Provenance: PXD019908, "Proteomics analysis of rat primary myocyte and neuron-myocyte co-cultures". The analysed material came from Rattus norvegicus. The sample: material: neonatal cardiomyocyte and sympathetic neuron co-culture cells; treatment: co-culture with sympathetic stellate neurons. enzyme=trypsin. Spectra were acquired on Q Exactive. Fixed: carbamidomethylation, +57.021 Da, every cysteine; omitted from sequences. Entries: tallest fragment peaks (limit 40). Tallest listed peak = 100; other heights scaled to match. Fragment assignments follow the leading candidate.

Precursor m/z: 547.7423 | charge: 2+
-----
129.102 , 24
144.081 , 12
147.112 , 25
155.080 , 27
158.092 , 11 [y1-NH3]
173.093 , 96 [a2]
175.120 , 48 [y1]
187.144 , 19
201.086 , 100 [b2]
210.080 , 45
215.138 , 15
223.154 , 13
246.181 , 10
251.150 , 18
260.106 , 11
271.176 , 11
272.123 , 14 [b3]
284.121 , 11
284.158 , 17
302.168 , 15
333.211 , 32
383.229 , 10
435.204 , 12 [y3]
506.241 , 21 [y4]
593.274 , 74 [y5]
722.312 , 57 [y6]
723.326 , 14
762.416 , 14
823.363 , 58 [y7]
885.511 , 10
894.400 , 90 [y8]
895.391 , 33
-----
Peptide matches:
  AEATESAMER, high
Mods: none | Precursor mass error: -0.9 ppm | Matched intensity: 60% | Cleavages seen: 7 of 9 | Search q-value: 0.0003 | Protein match: Heterogeneous nuclear ribonucleoproteins A2/B1 (Hnrnpa2b1, A0ABK0KZ59) | Position in protein: 407-416